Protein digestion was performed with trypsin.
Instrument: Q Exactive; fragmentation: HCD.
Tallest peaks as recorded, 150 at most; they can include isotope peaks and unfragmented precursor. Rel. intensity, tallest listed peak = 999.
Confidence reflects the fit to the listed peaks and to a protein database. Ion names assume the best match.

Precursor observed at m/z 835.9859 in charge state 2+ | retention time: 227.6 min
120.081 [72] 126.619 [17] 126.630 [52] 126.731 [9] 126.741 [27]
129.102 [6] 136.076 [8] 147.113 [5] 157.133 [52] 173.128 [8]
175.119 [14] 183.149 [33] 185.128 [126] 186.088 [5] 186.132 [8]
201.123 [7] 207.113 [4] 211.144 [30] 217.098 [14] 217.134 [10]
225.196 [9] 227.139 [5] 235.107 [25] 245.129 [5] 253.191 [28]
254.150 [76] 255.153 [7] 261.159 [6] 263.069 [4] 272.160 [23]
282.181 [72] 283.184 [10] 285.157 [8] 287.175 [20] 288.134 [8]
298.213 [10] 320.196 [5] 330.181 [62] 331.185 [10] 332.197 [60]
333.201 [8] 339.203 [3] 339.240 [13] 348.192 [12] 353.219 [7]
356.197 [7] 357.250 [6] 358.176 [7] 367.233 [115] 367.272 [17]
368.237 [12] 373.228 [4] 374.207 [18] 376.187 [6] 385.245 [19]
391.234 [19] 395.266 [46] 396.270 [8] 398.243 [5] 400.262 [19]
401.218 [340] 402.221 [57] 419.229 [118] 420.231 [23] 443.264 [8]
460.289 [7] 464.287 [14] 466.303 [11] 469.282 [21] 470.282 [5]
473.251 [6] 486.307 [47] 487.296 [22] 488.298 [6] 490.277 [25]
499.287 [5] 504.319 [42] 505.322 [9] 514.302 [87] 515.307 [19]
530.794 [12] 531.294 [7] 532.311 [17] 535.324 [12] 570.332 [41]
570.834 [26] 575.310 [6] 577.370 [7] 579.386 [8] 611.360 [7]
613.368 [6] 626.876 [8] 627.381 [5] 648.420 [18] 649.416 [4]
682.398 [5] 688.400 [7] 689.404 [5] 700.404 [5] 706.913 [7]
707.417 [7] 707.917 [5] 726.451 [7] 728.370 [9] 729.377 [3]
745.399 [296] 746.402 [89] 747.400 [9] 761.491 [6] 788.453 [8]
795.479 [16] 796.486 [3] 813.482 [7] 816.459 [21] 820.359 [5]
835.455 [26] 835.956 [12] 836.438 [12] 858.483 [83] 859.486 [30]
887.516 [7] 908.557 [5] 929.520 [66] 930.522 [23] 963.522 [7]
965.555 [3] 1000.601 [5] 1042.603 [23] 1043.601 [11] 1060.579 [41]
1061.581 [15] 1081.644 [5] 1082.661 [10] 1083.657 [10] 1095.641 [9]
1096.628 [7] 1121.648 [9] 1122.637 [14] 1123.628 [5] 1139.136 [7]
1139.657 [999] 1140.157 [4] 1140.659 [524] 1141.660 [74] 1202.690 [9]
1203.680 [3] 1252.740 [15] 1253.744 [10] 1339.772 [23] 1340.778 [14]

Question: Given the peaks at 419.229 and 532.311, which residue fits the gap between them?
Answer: The separation is 113.082, consistent with leucine or isoleucine (L/I) at residue mass 113.084.

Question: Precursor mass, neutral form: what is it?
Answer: 1669.957 Da, the result of (m/z minus 1.00728) times 2.

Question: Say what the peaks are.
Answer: Imm-F (120.081) | a2 (157.133) | SI-CO internal (173.128) | y1 (175.119) | IP-CO internal (183.149) | b2 (185.128) | b2 13C (186.132) | SI internal (201.123) | FS-CO internal (207.113) | IP internal (211.144) | FS-H2O internal (217.098) | PF-CO internal (217.134) | FS internal (235.107) | PF internal (245.129) | LF internal (261.159) | PLA internal (282.181) | PLA internal 13C (283.184) | LAL internal (298.213) | LFS-H2O internal (330.181) | LFS-H2O internal 13C (331.185) | b3 (332.197) | b3 13C (333.201) | ALPG internal (339.203) | LFS internal (348.192) | a4 (391.234) | IPLA internal (395.266) | IPLA internal 13C (396.270) | b4-H2O (401.218) | b4-H2O 13C (402.221) | b4 (419.229) | b4 13C (420.231) | y4-NH3 (473.251) | y4 (490.277) | a5 (504.319) | a5 13C (505.322) | b5-H2O (514.302) | b5-H2O 13C (515.307) | b5 (532.311) | y11++ (570.332) | y11++ 13C (570.834) | b6-H2O (611.360) | y12++ (626.876) | y12++ 13C (627.381) | y7-NH3 (728.370) | y7-NH3 13C (729.377) | y7 (745.399) | y7 13C (746.402) | y7 13C2 (747.400) | b8-H2O (795.479) | b8-H2O 13C (796.486) | b8 (813.482) | y8 (858.483) | y8 13C (859.486) | b9-H2O (908.557) | y9 (929.520) | y9 13C (930.522) | y10 (1042.603) | y10 13C (1043.601) | y11-H2O (1121.648) | y11-NH3 (1122.637) | y11 (1139.657) | y11 13C (1140.659) | y11 13C2 (1141.660) | y12 (1252.740) | y12 13C (1253.744) | y13 (1339.772) | y13 13C (1340.778)

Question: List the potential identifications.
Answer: ALFSIPLALPGTPFAR - 99%

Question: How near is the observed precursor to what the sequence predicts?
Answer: Computed m/z 835.9851, giving +1.0 ppm error.

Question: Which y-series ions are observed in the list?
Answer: y1, y4, y7, y8, y9, y10, y11, y12 and y13.

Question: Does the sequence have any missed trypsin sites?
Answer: No.